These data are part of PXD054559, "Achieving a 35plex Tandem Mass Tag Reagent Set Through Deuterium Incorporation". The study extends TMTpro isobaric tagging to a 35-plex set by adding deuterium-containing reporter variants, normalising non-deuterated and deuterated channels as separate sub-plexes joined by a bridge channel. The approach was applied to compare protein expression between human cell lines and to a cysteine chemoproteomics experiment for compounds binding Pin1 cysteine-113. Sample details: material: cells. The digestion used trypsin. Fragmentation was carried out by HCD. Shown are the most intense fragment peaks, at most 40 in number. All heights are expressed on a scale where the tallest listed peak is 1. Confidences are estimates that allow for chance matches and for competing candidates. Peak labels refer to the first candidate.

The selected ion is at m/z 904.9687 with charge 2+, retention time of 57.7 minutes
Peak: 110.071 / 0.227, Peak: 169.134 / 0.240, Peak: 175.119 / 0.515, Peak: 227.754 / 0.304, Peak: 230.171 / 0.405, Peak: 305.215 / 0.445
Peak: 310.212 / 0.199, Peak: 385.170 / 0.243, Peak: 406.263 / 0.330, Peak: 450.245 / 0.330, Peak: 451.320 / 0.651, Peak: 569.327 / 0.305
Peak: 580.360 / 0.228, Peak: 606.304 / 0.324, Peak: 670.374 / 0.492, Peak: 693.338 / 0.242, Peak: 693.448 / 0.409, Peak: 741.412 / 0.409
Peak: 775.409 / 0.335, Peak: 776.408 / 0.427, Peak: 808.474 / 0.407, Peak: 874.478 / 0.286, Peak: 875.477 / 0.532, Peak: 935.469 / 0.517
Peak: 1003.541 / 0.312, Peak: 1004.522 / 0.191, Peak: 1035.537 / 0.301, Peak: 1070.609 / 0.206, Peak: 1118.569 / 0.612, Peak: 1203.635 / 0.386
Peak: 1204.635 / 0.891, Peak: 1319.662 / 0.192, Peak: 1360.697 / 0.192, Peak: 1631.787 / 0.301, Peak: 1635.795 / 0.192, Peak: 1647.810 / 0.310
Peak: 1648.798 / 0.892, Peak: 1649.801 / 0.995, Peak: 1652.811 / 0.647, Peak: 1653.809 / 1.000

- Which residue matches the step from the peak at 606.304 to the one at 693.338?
  The difference is 87.034, which corresponds to serine (S), residue mass 87.032.

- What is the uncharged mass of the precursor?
  1807.923 Da, obtained as 2 × (m/z − 1.00728).

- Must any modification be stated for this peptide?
  Yes. Mods: a TMTpro tag on the N-terminus.

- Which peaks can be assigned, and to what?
  175.119 = y1, 450.245 = y3, 775.409 = y6, 874.478 = y7, 1203.635 = y10, 606.304 = b3, 693.338 = b4, 935.469 = b6, 305.215 = whole tag

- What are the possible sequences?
  [+304.2071]-GEDSLEVPVEQFR [confident]

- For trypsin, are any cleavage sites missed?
  No, none.